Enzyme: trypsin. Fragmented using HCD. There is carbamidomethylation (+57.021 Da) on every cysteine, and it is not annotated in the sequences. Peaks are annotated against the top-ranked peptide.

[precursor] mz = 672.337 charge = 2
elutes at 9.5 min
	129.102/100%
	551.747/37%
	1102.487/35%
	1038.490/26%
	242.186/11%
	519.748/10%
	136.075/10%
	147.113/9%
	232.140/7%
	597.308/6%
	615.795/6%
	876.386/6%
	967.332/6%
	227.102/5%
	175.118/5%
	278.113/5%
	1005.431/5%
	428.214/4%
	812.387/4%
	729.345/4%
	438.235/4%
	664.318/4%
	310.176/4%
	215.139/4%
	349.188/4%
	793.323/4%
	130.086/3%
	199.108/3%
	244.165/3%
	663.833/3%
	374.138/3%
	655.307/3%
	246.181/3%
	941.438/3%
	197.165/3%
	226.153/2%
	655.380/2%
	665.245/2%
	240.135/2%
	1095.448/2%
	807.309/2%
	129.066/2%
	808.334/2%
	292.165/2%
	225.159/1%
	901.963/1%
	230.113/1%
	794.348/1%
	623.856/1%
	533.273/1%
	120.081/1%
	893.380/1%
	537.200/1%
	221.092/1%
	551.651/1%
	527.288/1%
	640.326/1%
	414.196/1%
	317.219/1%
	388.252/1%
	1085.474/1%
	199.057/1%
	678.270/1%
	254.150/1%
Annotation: y1 +K (147.113); y2 +Y (310.176); y3 +Q (438.235); y6 +M[Oxidation]YQ (876.386); y7 +E (1005.431); y8 +P (1102.487); y8++ (551.747); y9++ +K (615.795); b2 +LK (242.186); y1-H2O (129.102); y1-NH3 (130.086); y2-H2O (292.165); y6-CH4SO (812.387); y7-CH4SO (941.438); y8-CH4SO (1038.490); y8-CH4SO++ (519.748); b2-NH3 (225.159); b5-H2O (597.308); int PEM[Oxidation] (374.138); int PEM[Oxidation]Y (537.200); int PEM[Oxidation]YQQ (793.323); immonium Y (136.075)
Interpretation: LKPEM[Oxidation]YQQYK 99%
PTMs: oxidation on M5 | Calculated mass: 1342.6591 Da | Intensity explained: 74% | Cleavages seen: 7 of 9 | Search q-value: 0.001 | Observed mass: 1342.659 Da | Order taken from the database: M5-Q7